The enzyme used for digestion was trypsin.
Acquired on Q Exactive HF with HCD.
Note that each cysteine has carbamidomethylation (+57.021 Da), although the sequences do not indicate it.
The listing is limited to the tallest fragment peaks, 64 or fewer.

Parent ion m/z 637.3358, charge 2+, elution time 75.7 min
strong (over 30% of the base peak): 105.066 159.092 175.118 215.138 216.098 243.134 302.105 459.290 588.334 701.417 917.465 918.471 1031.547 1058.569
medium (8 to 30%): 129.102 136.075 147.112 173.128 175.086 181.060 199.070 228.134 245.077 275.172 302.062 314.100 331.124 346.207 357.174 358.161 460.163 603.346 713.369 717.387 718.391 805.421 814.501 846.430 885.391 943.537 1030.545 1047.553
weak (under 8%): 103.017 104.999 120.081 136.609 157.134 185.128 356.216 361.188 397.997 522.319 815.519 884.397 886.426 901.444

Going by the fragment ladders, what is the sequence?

Precursor neutral mass is 1272.657 Da (m/z 637.3358, charge state 2+).

In the y series, reading runs from the C-terminus and begins at water plus a proton (19.018):
y1 147.112: +128.094 = K
y2 275.172: +128.060 = Q
y3 346.207: +71.035 = A
y4 459.290: +113.083 = L/I
y5 588.334: +129.044 = E
y6 701.417: +113.083 = L/I
y7 814.501: +113.084 = L/I
y8 943.537: +129.036 = E
y9 1058.569: +115.032 = D
From: last y ion; to: whole peptide (MH+); difference: 215.10 = a gap that fits N + T, or Q + S (order open)

b fragments, read from the N-terminus, starting with one proton (1.007):
b2 216.098: +215.091 = a gap that fits N + T, or Q + S (order open)
b3 331.124: +115.026 = D
b4 460.163: +129.039 = E

Reading, N- to C-terminus: [gap 215.091]DELLELAQK (unresolved stretches are given as masses). I and L are not distinguished.

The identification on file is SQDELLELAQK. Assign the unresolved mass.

Gap 215.091 -> SQ (215.091)
The peptide's calculated mass is 1272.656 Da.

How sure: very strong
Peak assignments: y(1)-18 at 129.102, y(1) at 147.112, b(2)-17 at 199.070, b(2) at 216.098, y(2) at 275.172, b(3)-17 at 314.100, b(3) at 331.124, y(3) at 346.207, int(ELL) at 356.216, int(DEL) at 358.161, y(4) at 459.290, b(4) at 460.163, y(5) at 588.334, y(6) at 701.417, y(7) at 814.501, y(8) at 943.537, y(9) at 1058.569